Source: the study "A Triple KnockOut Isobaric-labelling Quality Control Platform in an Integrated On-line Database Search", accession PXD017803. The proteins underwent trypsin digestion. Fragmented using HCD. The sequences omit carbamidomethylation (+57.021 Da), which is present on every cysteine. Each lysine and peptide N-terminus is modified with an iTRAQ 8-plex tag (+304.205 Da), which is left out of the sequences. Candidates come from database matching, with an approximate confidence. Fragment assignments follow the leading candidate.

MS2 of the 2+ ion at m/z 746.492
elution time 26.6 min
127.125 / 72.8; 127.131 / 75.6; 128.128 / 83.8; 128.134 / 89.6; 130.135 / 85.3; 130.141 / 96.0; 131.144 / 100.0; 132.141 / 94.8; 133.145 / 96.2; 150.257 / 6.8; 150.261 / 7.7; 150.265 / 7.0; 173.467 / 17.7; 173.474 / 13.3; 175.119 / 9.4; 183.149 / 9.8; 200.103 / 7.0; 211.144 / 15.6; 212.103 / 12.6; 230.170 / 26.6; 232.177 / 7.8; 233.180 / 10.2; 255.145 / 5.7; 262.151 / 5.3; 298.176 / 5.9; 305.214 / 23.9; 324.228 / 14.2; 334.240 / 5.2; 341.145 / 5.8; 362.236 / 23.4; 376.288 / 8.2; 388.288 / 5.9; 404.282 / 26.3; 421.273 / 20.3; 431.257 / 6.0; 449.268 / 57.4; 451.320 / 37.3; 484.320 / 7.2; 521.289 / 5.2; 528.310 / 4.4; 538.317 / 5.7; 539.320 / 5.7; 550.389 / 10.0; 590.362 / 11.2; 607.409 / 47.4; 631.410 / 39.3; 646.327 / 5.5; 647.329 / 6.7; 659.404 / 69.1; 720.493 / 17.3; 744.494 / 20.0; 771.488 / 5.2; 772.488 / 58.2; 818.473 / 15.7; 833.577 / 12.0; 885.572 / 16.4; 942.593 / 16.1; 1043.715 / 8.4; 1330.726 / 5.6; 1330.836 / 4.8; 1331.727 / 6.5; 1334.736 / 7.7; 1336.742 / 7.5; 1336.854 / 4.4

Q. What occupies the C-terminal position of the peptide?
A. K, lysine.

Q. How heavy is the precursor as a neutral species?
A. That works out to 1490.969 Da: (m/z − 1.00728) × 2.

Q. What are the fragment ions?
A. 451.320 -> y1 +K | 550.389 -> y2 +V | 607.409 -> y3 +G | 720.493 -> y4 +I | 833.577 -> y5 +L | 1043.715 -> y7 +PL | 362.236 -> b1 +G | 449.268 -> b2 +S | 659.404 -> b4 +PL | 772.488 -> b5 +L | 885.572 -> b6 +I | 942.593 -> b7 +G | 431.257 -> b2-H2O | 528.310 -> b3-H2O | 334.240 -> a1 | 421.273 -> a2 | 631.410 -> a4 | 744.494 -> a5 | 298.176 -> internal SPL | 324.228 -> internal PLL | 305.214 -> tag ion

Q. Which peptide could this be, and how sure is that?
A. GSPLLIGVK
ID confidence: almost certain

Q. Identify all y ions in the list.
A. y1, y2, y3, y4, y5 and y7.